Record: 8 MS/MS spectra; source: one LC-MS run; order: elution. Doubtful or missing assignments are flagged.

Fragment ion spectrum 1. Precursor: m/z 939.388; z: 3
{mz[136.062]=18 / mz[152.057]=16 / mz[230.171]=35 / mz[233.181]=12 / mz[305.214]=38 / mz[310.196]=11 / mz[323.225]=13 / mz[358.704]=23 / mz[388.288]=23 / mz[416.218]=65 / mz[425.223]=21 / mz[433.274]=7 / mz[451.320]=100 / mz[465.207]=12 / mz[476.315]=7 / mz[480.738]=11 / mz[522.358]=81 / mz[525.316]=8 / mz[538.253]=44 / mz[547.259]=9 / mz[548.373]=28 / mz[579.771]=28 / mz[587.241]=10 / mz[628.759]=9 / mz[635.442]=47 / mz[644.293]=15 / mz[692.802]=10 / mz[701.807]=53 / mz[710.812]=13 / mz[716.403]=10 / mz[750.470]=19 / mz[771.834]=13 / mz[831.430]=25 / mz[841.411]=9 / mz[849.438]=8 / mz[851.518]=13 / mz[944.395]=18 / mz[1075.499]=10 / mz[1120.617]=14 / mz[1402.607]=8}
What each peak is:
451.320,y1 +K(+304.21)
522.358,y2 +A
635.442,y3 +L
750.470,y4 +D
851.518,y5 +T
465.207,b5 2+
587.241,b7 2+ +ED
1120.617,y8-H3PO4
716.403,b4-H3PO4
358.704,b4-H3PO4 2+
831.430,b5-H3PO4
416.218,b5-H3PO4 2+
480.738,b6-H3PO4 2+
1075.499,b7-H3PO4
538.253,b7-H3PO4 2+
628.759,b8-H3PO4 2+
305.214,tag ion
Proposed sequence: (+304.21)-GRES(+79.97)DEDT(+79.97)EDAS(+79.97)ETDLAK(+304.21) (95%)
Monoisotopic mass: 2815.1372 Da

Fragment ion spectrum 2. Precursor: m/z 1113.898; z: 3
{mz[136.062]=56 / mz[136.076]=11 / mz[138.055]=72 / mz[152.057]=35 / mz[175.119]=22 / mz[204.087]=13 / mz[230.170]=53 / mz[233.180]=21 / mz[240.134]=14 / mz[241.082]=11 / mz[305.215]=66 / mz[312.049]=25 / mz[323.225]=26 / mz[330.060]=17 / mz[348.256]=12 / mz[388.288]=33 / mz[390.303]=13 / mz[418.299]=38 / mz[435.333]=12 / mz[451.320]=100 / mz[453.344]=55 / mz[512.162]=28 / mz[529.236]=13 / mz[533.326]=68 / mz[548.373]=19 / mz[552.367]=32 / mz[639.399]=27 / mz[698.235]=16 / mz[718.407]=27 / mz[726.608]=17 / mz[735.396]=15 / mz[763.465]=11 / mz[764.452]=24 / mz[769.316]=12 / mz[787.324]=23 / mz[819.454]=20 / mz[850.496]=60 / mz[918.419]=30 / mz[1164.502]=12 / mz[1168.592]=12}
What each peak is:
451.320,y1 +K(+304.21)
552.367,y2 +T
639.399,y3 +S
850.496,y5 +PN
418.299,b1 +(+304.21)-L
533.326,b2 +D
718.407,b4 +GQ
819.454,b5 +T
1168.592,b8 +PHD
390.303,a1
529.236,internal DERQ
136.076,immonium Y
305.215,tag ion
Proposed sequence: (+304.21)-LDGQTPHDERQDSINAYNEPNSTK(+304.21) via the M+2 peak (85%)
Monoisotopic mass: 3336.6468 Da

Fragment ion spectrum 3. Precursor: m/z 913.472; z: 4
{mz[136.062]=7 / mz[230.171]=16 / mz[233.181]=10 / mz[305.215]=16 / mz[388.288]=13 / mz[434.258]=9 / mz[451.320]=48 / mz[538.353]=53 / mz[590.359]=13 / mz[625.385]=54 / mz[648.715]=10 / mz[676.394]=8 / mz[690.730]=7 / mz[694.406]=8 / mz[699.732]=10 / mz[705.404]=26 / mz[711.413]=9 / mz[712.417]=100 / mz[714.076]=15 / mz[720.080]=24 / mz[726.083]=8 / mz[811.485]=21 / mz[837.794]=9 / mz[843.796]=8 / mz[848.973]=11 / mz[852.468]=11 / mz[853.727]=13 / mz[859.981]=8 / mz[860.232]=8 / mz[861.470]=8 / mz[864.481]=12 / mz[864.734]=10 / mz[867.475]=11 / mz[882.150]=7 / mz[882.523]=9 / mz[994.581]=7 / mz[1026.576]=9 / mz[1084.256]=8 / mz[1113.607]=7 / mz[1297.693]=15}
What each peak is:
451.320,y1 +K(+304.21)
538.353,y2 +S
625.385,y3 +S
712.417,y4 +S
434.258,b1 +(+304.21)-E
694.406,y4-H2O
859.981,y11-H3PO4 2+
305.215,tag ion
Proposed sequence: (+304.21)-EM(+15.99)LISRQNDVTPEGFAK(+304.21)ES(+79.97)TSSSK(+304.21) via the M+1 peak (40%); or (+304.21)-EM(+15.99)LISRQNDVT(+79.97)PEGFAK(+304.21)ESTSSSK(+304.21) via the M+1 peak (25%); or (+304.21)-EM(+15.99)LIS(+79.97)RQNDVTPEGFAK(+304.21)ESTSSSK(+304.21) via the M+1 peak (10%); or (+304.21)-EM(+15.99)LISRQNDVTPEGFAK(+304.21)EST(+79.97)SSSK(+304.21) via the M+1 peak (5%)
The doubt is over which residue is modified.

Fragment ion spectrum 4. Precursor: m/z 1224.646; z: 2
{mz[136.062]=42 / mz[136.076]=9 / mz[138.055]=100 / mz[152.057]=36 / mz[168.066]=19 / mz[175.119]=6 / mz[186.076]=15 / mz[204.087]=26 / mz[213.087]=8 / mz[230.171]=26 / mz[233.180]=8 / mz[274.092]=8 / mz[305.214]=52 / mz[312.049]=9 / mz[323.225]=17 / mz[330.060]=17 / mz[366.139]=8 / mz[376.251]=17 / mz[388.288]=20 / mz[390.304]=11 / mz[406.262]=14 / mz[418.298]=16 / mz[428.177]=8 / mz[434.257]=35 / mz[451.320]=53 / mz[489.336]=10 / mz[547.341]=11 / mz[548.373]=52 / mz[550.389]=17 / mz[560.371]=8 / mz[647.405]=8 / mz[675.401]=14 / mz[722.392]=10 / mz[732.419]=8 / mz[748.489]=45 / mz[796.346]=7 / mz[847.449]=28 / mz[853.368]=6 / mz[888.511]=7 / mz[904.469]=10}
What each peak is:
451.320,y1 +K(+304.21)
550.389,y2 +V
748.489,y4 +PT
434.257,b1 +(+304.21)-E
547.341,b2 +L
675.401,b3 +Q
732.419,b4 +G
847.449,b5 +D
904.469,b6 +G
406.262,a1
647.405,a3
428.177,internal PTND
305.214,tag ion
Proposed sequence: (+304.21)-ELQGDGPPSSPTNDPTVK(+304.21) via the M+1 peak (45%); or (+304.21)-ELQGDGPPSSPTN(+0.98)DPTVK(+304.21) (40%)
The 1 Da shift has two readings: isotope or deamidation.

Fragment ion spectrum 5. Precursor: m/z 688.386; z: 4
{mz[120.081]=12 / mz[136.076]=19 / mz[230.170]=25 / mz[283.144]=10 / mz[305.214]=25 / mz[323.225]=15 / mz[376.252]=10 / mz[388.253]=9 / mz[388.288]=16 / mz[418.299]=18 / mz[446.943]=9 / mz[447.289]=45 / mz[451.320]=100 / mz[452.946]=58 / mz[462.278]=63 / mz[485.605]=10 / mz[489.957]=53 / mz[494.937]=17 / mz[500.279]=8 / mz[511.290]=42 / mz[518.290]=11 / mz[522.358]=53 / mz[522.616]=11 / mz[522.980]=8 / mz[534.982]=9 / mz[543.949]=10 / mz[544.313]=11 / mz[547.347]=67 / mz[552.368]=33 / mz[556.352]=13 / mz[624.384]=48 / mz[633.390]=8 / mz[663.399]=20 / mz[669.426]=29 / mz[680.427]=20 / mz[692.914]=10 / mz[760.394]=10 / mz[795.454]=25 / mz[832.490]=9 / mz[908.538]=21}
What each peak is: no ion series assigned
Proposed sequence: unidentified

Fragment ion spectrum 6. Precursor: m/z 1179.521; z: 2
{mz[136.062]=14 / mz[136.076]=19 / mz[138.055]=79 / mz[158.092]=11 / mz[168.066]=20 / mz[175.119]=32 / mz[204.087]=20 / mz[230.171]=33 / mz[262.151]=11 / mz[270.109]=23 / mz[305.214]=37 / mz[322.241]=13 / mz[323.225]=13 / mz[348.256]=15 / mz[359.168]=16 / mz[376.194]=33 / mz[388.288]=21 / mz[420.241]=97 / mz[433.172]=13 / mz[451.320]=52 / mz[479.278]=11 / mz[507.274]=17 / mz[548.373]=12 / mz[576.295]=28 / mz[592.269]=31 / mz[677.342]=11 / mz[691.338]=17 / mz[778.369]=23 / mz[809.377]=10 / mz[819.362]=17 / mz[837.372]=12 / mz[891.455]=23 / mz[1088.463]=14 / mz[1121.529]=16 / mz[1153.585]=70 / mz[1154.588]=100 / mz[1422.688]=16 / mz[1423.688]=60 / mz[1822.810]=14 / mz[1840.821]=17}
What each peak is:
175.119,y1 +R
262.151,y2 +S
376.194,y3 +N
592.269,y5 +SE
691.338,y6 +V
778.369,y7 +S
891.455,y8 +L
1153.585,y10 +YV
1422.688,y13 +PGD
420.241,b1 +(+304.21)-D
507.274,b2 +S
158.092,y1-NH3
359.168,y3-NH3
576.295,b3-H3PO4
677.342,b4-H3PO4
837.372,b5-H3PO4
479.278,a2
270.109,internal PGD
433.172,internal PGDY
136.076,immonium Y
305.214,tag ion
1154.588,y10 isotope
1423.688,y13 isotope
Proposed sequence: (+304.21)-DSS(+79.97)TC(+57.02)PGDYVLSVSENSR via the M+1 peak (65%); or (+304.21)-DSST(+79.97)C(+57.02)PGDYVLSVSENSR via the M+1 peak (30%)
The doubt is over which residue is modified.

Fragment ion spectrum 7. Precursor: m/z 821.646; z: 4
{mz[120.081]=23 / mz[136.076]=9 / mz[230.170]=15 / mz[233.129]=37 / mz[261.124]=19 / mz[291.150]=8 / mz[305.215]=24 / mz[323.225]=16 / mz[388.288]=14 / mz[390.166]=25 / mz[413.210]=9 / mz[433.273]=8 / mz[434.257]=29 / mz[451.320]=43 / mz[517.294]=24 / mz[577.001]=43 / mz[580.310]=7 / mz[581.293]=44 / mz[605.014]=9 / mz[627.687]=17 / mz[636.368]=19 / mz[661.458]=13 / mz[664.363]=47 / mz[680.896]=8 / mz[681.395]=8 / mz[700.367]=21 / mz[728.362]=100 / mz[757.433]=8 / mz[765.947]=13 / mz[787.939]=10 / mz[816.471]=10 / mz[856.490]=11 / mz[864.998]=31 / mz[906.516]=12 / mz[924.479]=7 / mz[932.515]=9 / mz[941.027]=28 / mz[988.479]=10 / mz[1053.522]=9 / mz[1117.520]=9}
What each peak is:
451.320,y1 +K(+304.21)
661.458,y3 +PI
434.257,b1 +(+304.21)-E
581.293,b2 +M(+15.99)
728.362,b3 +F
988.479,b5 +PY
1117.520,b6 +E
680.896,y9-H3PO4 2+
765.947,y11-H3PO4 2+
816.471,y12-H3PO4 2+
864.998,y13-H3PO4 2+
517.294,b2-CH4SO
664.363,b3-CH4SO
924.479,b5-CH4SO
1053.522,b6-CH4SO
700.367,a3
233.129,internal PY-CO
261.124,internal PY
390.166,internal PYE
120.081,immonium F
136.076,immonium Y
305.215,tag ion
681.395,y9-H3PO4 2+ isotope
Proposed sequence: (+304.21)-EM(+15.99)FPYEAST(+79.97)PTGIS(+79.97)ASC(+57.02)RRPIK(+304.21) via the M+1 peak (40%); or (+304.21)-EM(+15.99)FPYEAST(+79.97)PTGISAS(+79.97)C(+57.02)RRPIK(+304.21) via the M+1 peak (30%); or (+304.21)-EM(+15.99)FPYEAS(+79.97)TPTGIS(+79.97)ASC(+57.02)RRPIK(+304.21) via the M+1 peak (15%); or (+304.21)-EM(+15.99)FPYEAS(+79.97)TPTGISAS(+79.97)C(+57.02)RRPIK(+304.21) via the M+1 peak (10%)
The doubt is over which residue is modified.

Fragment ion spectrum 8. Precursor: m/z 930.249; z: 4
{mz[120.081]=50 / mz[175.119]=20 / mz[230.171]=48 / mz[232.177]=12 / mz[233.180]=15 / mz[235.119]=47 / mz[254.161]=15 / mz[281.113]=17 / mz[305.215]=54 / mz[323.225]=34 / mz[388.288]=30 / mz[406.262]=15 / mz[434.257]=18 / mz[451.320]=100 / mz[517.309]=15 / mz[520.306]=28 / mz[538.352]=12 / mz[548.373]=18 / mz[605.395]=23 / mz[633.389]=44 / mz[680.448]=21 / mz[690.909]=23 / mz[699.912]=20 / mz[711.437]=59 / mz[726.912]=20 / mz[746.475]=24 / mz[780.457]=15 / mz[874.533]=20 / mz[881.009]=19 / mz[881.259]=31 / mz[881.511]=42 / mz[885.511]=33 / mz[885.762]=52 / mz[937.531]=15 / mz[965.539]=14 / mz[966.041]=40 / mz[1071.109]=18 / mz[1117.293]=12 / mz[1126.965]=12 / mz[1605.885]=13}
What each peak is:
451.320,y1 +K(+304.21)
711.437,y3 +PY
406.262,b1 +(+304.21)-T
520.306,b2 +N
633.389,b3 +I
746.475,b4 +L
874.533,b5 +Q
726.912,b10 2+
780.457,y4-H3PO4
517.309,y6-H3PO4 2+
690.909,y9-H3PO4 2+
965.539,b15-H3PO4 2+
605.395,a3
305.215,tag ion
966.041,b15-H3PO4 2+ isotope
Proposed sequence: (+304.21)-TNILQYASTRPPTLS(+79.97)PIPHIPRS(+79.97)PYK(+304.21) via the M+2 peak (70%); or (+304.21)-TNILQYASTRPPT(+79.97)LSPIPHIPRS(+79.97)PYK(+304.21) via the M+2 peak (10%)
The doubt is over which residue is modified.

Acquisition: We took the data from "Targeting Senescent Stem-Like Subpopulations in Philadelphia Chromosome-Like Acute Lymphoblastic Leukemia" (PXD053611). Sample origin: Mus musculus. Sample details: run type: fraction series; material: leukemia cells from xenograft; health: CRLF2-rearranged Ph-like B-cell acute lymphoblastic leukemia; treatment: ruxolitinib in vivo; extract: TiO2 phosphopeptide enrichment; mixed channels: ruxolitinib 0, 3, 7, 28, 56 days in two xenograft models; fraction: 11. Digestion: trypsin. Fragmentation: HCD; instrument: Q Exactive HF.